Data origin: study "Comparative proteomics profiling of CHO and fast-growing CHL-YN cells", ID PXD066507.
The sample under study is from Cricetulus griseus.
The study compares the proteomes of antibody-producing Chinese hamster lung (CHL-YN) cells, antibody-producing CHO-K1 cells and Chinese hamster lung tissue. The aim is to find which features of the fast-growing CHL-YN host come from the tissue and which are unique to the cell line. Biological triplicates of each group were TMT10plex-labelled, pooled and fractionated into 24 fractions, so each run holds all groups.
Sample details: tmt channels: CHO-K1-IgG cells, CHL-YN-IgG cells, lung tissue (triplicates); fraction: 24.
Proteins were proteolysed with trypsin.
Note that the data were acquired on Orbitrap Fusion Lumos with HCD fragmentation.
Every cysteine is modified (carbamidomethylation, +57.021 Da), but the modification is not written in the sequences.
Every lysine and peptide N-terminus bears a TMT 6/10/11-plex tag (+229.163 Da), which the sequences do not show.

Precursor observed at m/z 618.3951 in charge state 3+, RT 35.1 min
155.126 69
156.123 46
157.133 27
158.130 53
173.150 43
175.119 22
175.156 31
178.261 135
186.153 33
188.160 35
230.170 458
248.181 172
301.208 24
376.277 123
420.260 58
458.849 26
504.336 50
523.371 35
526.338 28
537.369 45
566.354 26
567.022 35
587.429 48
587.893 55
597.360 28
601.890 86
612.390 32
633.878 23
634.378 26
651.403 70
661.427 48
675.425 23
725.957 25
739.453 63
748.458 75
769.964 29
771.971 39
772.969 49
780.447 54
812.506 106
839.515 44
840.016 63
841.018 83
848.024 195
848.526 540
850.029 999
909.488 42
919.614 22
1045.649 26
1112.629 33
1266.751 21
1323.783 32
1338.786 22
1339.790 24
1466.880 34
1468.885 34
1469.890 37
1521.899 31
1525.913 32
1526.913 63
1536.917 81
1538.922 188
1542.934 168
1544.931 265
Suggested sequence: KKEEFQK (90%)
Mods: only the fixed ones; Monoisotopic mass: 1852.1594 Da; Precursor error: +2.2 ppm; Intensity explained: 21%; Measured neutral mass: 1852.163 Da; Order not fixed by the main ion series: none
Peak annotations:
155.126 69 ?
156.123 46 ?
157.133 27 ?
158.130 53 ?
173.150 43 ?
175.119 22 ?
175.156 31 ?
178.261 135 ?
186.153 33 ?
188.160 35 ?
230.170 458 tag ion
248.181 172 ?
301.208 24 ?
376.277 123 y1
420.260 58 ?
458.849 26 ?
504.336 50 y2
523.371 35 ?
526.338 28 ?
537.369 45 b3^2+
566.354 26 ?
567.022 35 ?
587.429 48 b1
587.893 55 ?
597.360 28 ?
601.890 86 b4^2+
612.390 32 parent-18^3+
633.878 23 y6^2+
634.378 26 y3-17
651.403 70 y3
661.427 48 ?
675.425 23 b5^2+
725.957 25 ?
739.453 63 b6^2+
748.458 75 ?
769.964 29 ?
771.971 39 ?
772.969 49 ?
780.447 54 y4
812.506 106 ?
839.515 44 ?
840.016 63 ?
841.018 83 ?
848.024 195 ?
848.526 540 ?
850.029 999 ?
909.488 42 y5
919.614 22 ?
1045.649 26 ?
1112.629 33 ?
1266.751 21 y6
1323.783 32 ?
1338.786 22 ?
1339.790 24 ?
1466.880 34 ?
1468.885 34 ?
1469.890 37 ?
1521.899 31 ?
1525.913 32 ?
1526.913 63 ?
1536.917 81 ?
1538.922 188 ?
1542.934 168 ?
1544.931 265 ?